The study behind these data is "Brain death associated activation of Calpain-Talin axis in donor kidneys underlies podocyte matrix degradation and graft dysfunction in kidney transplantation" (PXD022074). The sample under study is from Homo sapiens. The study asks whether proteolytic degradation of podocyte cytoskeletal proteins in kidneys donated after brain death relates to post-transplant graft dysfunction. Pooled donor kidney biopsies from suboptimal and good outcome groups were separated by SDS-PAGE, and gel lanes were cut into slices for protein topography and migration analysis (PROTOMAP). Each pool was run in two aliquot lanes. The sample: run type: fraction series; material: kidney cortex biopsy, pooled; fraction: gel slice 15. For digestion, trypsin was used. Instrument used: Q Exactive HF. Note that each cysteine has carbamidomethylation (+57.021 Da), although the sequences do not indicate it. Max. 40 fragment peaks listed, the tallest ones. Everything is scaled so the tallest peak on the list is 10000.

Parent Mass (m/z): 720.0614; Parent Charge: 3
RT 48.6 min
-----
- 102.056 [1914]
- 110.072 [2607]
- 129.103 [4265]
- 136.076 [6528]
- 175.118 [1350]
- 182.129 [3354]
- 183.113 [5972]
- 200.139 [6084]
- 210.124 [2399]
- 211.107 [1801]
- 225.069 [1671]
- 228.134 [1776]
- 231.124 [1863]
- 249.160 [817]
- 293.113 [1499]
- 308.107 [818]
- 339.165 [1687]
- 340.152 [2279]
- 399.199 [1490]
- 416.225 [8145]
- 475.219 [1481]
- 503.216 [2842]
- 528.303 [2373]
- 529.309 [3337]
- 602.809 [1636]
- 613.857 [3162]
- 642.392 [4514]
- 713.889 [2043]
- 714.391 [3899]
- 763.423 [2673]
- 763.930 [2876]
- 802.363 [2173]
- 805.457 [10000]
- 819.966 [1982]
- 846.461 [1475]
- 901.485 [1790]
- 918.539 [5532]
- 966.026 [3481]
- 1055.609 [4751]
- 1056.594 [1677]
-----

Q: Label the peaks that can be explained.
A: 175.118 is y1; 416.225 is y4; 529.309 is y5; 642.392 is y6; 805.457 is y7; 918.539 is y8; 1055.609 is y9; 528.303 is y9(2+); 713.889 is y12(2+); 763.423 is y13(2+); 819.966 is y14(2+); 966.026 is y16(2+); 228.134 is b2; 399.199 is y4-NH3; 210.124 is b2-H2O; 211.107 is b2-NH3; 339.165 is b3-H2O; 340.152 is b3-NH3; 503.216 is b4-NH3; 200.139 is a2; 714.391 is prec-NH3(3+); 293.113 is internal EY; 102.056 is imm(E); 110.072 is imm(H); 136.076 is imm(Y); 763.930 is y13(2+) 13C

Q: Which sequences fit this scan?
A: QVEYLVNEKHIYLLPSGR [secure]